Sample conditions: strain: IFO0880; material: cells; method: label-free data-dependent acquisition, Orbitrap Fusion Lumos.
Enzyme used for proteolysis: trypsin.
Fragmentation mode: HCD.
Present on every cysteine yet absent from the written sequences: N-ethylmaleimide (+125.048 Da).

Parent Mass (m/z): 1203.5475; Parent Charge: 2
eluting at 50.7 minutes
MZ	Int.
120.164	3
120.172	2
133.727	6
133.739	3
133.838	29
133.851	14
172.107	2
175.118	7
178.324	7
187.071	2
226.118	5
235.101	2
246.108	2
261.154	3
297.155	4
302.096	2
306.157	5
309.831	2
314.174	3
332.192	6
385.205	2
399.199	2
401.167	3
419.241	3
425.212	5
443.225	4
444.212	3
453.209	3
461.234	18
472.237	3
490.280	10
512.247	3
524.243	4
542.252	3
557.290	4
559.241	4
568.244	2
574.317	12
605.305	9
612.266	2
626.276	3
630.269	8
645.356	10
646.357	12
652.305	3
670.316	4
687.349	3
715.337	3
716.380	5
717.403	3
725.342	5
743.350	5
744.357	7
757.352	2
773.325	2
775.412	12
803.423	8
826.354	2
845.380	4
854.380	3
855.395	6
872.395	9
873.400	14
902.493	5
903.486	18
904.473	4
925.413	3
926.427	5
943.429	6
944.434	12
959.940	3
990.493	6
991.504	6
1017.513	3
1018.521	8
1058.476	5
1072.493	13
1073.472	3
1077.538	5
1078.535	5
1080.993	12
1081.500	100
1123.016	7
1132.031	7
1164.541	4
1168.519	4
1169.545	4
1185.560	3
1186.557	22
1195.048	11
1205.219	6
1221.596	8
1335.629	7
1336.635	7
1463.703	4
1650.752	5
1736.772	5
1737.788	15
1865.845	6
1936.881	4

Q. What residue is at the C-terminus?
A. Arginine (R)

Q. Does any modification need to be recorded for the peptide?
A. No reportable modification.

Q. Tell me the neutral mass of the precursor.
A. Computed: 2405.080 Da. Method: (m/z − 1.00728) × 2.

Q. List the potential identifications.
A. SGTPGAAQSGEQNGSSSGAGIDAIMR
Match confidence: confident, 99%
Could also be: none found

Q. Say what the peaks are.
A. 175.118 is y1; 226.118 is internal-PGA; 246.108 is b3; 297.155 is internal-PGAA; 306.157 is y2; 419.241 is y3; 425.212 is internal-PGAAQ; 453.209 is b6-H2O; 490.280 is y4; 512.247 is internal-PGAAQS; 524.243 is b7-H2O; 542.252 is b7; 605.305 is y5; 652.305 is b8-H2O; 670.316 is b8; 757.352 is b9; 775.412 is y7; 903.486 is y9; 925.413 is b11-H2O; 943.429 is b11; 959.940 is y20-NH3 2+; 990.493 is y10; 991.504 is y10 iso1; 1072.493 is y23-NH3 2+; 1077.538 is y11; 1078.535 is y11 iso1; 1080.993 is y23 2+; 1123.016 is y24-NH3 2+; 1195.048 is p-NH3 2+; 1221.596 is y13; 1335.629 is y14; 1336.635 is y14 iso1; 1463.703 is y15; 1736.772 is y18